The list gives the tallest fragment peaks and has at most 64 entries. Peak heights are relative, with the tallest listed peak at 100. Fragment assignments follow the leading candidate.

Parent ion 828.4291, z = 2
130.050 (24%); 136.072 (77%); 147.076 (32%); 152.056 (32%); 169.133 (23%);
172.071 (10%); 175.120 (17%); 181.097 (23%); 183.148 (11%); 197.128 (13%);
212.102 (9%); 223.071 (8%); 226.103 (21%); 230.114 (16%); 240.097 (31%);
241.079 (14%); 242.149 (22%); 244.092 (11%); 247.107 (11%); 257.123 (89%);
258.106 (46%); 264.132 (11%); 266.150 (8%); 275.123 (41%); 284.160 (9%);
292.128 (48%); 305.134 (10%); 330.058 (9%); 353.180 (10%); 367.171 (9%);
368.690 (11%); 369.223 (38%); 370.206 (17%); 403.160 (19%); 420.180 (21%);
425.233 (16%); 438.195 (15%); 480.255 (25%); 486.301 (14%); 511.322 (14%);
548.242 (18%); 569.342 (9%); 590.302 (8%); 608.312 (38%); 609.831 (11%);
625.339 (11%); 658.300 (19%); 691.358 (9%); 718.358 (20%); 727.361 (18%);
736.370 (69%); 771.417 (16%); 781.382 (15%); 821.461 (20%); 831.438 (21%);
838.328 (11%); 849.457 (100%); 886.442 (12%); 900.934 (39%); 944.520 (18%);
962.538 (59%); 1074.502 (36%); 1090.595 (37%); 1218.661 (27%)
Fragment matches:
147.08  y(1) +Q
438.20  y(3) +YQ
367.17  b(3) +HTQ
480.26  b(4) +L
608.31  b(5) +Q
736.37  b(6) +Q
368.69  b(6)++
849.46  b(7) +I
425.23  b(7)++
962.54  b(8) +L
1090.60  b(9) +Q
1218.66  b(10) +Q
609.83  b(10)++
691.36  b(11)++ +Y
130.05  y(1)-NH3
257.12  y(2)-H2O
258.11  y(2)-NH3
548.24  y(4)-H2O
590.30  b(5)-H2O
718.36  b(6)-H2O
831.44  b(7)-H2O
944.52  b(8)-H2O
821.46  a(7)
370.21  internal-QLQ
Likeliest peptide: HTQLQQILQQYQQ [firm, 99%]
Chemical formula: C72H114N22O23 | Theoretical neutral mass: 1654.8427 Da | Error: +0.6 ppm | Bonds covered: 10 of 12 | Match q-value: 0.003 | From protein: YLP motif-containing protein 1 (YLPM1, P49750) | Organism: Homo sapiens | Observed mass: 1654.844 Da | Order taken from the database: H1-Q3

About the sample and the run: This sample is of Homo sapiens origin. Sample conditions: material: cancer cell line. Proteins were subjected to digestion with trypsin. Data acquired on Q Exactive Plus.